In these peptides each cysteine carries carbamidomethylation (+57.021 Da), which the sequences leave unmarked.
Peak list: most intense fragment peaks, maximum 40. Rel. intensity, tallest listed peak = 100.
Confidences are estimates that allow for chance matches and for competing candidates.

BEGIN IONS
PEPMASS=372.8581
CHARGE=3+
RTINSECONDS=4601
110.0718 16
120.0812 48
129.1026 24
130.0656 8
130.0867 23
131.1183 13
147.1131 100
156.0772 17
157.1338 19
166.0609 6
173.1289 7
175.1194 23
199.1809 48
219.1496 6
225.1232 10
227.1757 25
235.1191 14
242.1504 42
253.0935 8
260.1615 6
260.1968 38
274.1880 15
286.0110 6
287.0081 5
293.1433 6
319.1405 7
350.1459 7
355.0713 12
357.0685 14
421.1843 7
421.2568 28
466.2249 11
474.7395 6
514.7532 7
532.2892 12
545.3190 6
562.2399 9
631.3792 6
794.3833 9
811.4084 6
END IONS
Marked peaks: 175.1194: y1, 274.1880: y2, 421.2568: y3, 811.4084: y6, 474.7395: y7++, 421.1843: b4, 532.2892: y4-NH3, 794.3833: y6-NH3, 466.2249: y7-NH3++, 514.7532: y8-NH3++, 350.1459: internal-PHD, 110.0718: H immonium, 120.0812: F immonium
Putative IDs:
1) APHDFQFVR: secure, 99%
Chemical formula: C52H73N15O13
Calculated mass: 1115.5512 Da
Precursor error: +1.1 ppm
Backbone bonds with an ion: 6 of 8
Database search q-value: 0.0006
Species: Gallus gallus
Order not shown by the fragments: A1-P2, F5-Q6

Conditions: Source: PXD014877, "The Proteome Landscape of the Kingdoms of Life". The sample: organism: Gallus gallus; fraction: high-pH fraction 7. Proteolysis: trypsin. Run on Q Exactive, fragmented with HCD.